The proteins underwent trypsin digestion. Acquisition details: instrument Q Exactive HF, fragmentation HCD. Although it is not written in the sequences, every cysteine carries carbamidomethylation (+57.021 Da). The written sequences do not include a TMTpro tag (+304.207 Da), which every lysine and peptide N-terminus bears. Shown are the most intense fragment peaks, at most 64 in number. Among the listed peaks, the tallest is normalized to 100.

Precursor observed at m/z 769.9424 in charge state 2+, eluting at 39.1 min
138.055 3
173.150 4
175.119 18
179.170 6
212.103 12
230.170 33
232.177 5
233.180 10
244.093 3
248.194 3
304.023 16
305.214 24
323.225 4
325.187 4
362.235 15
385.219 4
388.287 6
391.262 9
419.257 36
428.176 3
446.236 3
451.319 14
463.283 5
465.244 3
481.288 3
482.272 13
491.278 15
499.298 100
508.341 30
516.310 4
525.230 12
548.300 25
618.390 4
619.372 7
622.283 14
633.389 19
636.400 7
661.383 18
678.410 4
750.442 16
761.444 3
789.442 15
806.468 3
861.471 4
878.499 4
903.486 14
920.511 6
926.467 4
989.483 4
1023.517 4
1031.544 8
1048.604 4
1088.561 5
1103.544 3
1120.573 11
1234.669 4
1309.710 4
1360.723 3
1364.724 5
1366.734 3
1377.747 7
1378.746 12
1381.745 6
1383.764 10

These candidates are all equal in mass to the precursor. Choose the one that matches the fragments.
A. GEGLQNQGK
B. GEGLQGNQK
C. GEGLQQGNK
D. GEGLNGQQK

GEGLQNQGK, option A. How many b and y ions does each candidate match? 14 for A, 10 for B, 10 for C and 8 for D.

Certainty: very high
Peak annotations: 508.341 -> y2 | 548.300 -> b3 | 305.214 -> tag ion | 633.389 -> a4 | 661.383 -> b4 | 750.442 -> y4 | 789.442 -> b5 | 491.278 -> b2 | 362.235 -> b1 | 451.319 -> y1 | 903.486 -> b6 | 1031.544 -> b7 | 636.400 -> y3 | 619.372 -> y3-NH3 | 463.283 -> a2 | 1088.561 -> b8 | 1048.604 -> y7 | 878.499 -> y5 | 618.390 -> y3-H2O | 861.471 -> y5-NH3 | 761.444 -> a5